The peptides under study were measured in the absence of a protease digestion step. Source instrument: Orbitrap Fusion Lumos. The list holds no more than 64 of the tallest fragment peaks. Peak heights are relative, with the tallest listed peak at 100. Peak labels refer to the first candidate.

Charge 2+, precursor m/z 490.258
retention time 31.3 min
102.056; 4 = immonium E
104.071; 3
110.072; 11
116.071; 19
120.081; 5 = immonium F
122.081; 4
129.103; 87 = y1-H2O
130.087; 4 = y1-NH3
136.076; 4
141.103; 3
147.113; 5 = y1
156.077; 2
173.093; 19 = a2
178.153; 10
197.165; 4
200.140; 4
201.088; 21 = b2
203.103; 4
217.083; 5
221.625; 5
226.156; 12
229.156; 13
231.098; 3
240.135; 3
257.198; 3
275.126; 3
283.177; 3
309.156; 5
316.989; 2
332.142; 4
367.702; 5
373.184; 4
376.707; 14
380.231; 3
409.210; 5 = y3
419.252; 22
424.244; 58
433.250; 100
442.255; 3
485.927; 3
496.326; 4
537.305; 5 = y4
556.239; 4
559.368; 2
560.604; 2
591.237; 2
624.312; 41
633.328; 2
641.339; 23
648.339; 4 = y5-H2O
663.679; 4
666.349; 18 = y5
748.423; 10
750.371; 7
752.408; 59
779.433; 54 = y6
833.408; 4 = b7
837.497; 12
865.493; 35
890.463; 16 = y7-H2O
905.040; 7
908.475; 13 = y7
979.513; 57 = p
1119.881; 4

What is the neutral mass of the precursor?
978.501 Da; that is (m/z − 1.00728) times 2.

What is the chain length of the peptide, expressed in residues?
Length: 8 residues.

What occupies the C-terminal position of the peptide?
K (lysine).

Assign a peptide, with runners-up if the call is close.
1. AEIEKFDK - 99%

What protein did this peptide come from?
Thymosin beta-4, Y-chromosomal (TMSB4Y, O14604), residues 8 to 15 (not unique: other genes encoding it, 1).

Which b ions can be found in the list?
b2 and b7.